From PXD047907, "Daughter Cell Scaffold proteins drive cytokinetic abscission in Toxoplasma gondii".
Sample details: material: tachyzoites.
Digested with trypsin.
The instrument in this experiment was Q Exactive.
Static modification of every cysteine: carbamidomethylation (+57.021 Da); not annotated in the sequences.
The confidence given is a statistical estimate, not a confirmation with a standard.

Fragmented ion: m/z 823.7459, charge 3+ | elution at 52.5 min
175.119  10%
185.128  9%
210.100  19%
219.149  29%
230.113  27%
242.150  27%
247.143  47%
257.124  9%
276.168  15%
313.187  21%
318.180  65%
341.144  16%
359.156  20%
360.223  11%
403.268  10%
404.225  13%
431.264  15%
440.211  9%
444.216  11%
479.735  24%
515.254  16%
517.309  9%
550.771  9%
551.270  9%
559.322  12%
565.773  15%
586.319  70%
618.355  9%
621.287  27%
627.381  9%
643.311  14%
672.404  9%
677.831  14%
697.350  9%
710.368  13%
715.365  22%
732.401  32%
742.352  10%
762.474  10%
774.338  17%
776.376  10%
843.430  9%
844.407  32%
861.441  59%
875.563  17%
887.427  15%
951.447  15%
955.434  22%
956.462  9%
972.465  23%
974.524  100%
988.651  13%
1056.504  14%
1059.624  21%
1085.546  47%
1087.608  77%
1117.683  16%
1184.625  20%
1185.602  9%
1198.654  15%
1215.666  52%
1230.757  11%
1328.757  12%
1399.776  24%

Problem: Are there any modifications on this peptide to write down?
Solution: No reportable modification.

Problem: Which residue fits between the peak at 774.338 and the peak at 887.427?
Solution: They sit 113.089 apart, and that matches leucine or isoleucine (L/I) (residue mass 113.084).

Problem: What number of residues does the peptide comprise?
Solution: A total of 23 residues.

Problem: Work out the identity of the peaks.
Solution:
230.113: b2
257.124: internal-AAN
341.144: b3-H2O
359.156: b3
360.223: y3
440.211: internal-PENV
586.319: y5
697.350: y6-H2O
715.365: y6
774.338: b7
844.407: y7
887.427: b8
955.434: y8-NH3
972.465: y8
1085.546: y9
1184.625: y10

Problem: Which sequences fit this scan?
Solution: TQEWSAAIAAANAVLQEEPENVK - 99%

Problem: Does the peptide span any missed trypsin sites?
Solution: No site was missed.